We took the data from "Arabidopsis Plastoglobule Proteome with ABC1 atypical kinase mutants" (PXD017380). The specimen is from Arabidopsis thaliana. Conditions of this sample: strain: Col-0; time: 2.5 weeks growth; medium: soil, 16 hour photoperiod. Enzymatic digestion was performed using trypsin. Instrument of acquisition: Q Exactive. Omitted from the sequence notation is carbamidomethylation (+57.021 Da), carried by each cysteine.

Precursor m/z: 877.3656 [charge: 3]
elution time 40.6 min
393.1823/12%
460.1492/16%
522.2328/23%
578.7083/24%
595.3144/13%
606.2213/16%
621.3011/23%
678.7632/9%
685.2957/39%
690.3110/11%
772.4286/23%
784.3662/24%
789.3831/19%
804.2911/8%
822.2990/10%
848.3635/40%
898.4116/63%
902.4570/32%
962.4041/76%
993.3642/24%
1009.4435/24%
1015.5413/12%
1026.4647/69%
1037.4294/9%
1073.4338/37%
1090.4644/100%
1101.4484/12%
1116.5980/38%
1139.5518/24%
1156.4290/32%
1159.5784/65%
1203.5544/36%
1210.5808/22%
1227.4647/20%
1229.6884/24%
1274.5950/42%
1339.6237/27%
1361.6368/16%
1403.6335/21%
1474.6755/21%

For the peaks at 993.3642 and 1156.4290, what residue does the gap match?
The observed gap, 163.0648, agrees with the residue mass of tyrosine (Y), 163.0633.

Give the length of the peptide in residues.
It has 23 residues.

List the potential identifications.
DGM[+15.9949]SAQSEGNYAEALQNYYEAM[+15.9949]R (very strong)

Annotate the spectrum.
1090.4644 (y8) | 962.4041 (y7) | 1026.4647 (y8-CH4SO) | 898.4116 (y7-CH4SO) | 1274.5950 (y10) | 848.3635 (y6) | 685.2957 (y5) | 1073.4338 (y8-NH3) | 1203.5544 (y9) | 1156.4290 (b11) | 1139.5518 (y9-CH4SO) | 993.3642 (b10) | 784.3662 (y6-CH4SO) | 522.2328 (y4) | 621.3011 (y5-CH4SO) | 1403.6335 (y11) | 1474.6755 (y12) | 1227.4647 (b12) | 606.2213 (b6) | 460.1492 (b5-H2O) | 822.2990 (b8) | 804.2911 (b8-H2O)

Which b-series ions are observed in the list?
b6, b8, b10, b11 and b12.

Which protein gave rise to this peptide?
Photosystem I assembly protein Ycf3 (ycf3, P61843), residues 41 to 63.

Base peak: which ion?
Ion: y8. m/z: 1090.4644. Corresponds to the last 8 residues (QNYYEAMR), charge 1+.

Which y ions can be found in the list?
y4, y5, y6, y7, y8, y9, y10, y11 and y12.